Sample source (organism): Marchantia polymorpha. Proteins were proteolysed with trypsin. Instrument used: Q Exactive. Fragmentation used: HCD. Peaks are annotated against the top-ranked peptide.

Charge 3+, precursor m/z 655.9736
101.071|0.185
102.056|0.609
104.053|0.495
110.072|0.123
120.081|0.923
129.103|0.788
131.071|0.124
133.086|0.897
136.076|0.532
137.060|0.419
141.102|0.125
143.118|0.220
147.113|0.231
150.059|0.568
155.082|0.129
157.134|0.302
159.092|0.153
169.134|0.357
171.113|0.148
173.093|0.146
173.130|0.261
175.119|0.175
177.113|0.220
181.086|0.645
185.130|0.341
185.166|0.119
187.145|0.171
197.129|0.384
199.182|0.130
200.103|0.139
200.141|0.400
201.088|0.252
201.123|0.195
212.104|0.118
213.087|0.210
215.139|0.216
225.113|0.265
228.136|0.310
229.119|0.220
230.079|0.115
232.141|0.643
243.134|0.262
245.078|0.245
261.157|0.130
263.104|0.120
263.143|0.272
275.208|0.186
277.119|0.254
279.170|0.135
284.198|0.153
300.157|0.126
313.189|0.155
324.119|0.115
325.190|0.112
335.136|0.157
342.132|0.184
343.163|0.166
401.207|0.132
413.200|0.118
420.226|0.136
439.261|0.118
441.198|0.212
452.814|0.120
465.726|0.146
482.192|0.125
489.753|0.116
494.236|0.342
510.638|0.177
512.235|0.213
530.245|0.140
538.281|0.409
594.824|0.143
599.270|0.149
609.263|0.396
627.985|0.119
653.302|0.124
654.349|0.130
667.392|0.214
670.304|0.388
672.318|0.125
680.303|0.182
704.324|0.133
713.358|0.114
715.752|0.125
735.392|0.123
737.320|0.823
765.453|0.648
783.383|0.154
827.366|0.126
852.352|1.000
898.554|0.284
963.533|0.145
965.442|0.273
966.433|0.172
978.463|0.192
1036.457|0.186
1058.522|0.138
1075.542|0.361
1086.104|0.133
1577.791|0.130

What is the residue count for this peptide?
The peptide is 19 residues long.

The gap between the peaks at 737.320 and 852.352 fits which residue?
The spacing comes out at 115.032. That corresponds to aspartate (D), residue mass 115.027.

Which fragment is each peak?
{"102.056": "a1", "120.081": "imm F", "175.119": "y1", "213.087": "b2-H2O", "232.141": "y2", "300.157": "int(EVA)", "342.132": "b3-H2O", "401.207": "int(TEVA)", "441.198": "b4-H2O", "494.236": "y4", "512.235": "b5-H2O", "530.245": "b5", "599.270": "b6-H2O", "609.263": "y5", "670.304": "b7-H2O", "680.303": "y6", "737.320": "y7", "783.383": "b8-H2O", "852.352": "y8", "965.442": "y9", "1036.457": "y10"}

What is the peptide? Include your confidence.
ETEVASAIEALDGADFDGR
Probability: 0.99
Runners-up: none close

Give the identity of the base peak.
What appears at m/z 852.352 is y8, namely the last 8 residues (DGADFDGR), charge 1+.